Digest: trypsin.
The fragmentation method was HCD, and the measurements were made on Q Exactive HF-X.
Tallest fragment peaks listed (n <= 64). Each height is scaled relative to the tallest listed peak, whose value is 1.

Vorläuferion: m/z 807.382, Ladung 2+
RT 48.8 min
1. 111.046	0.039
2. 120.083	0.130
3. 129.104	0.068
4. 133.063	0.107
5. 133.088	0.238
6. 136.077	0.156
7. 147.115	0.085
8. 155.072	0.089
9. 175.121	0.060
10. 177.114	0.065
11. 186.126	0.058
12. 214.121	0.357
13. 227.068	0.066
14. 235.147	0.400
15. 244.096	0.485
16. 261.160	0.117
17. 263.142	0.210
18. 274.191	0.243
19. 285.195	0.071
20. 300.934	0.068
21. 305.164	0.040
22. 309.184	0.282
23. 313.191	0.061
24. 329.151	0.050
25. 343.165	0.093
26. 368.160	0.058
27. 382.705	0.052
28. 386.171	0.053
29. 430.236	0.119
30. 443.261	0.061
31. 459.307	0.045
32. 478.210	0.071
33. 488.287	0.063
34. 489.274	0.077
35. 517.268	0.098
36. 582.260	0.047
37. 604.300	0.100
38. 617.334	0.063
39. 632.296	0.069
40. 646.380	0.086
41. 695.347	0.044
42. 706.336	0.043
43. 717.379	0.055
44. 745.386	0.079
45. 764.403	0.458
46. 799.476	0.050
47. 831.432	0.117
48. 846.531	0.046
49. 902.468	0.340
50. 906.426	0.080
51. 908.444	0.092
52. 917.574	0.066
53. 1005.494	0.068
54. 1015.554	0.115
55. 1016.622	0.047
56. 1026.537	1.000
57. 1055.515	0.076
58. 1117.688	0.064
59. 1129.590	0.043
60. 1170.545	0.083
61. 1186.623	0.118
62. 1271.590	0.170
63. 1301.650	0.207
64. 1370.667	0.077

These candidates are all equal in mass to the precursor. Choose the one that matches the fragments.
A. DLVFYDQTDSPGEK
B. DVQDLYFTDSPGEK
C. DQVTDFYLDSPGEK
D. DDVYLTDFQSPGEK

Answer: C, DQVTDFYLDSPGEK.

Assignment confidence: very high, 99%
Peak identities:
b2	244.096
y11	1271.590
Y immonium	136.077
F immonium	120.083
y4	430.236
y5	517.268
b3	343.165
y8	908.444
y1	147.115
y10	1170.545
y7	745.386
y12	1370.667
y9	1055.515
y6	632.296
y1-18	129.104
b2-17	227.068
Likely also present: GGVVDGNIANLDDINK [z=2] - b3 214.121, y2 261.160, b4 313.191, y4 489.274, y5 604.300, y7 831.432, y8 902.468, y9 1015.554, y11 1186.623, y12 1301.650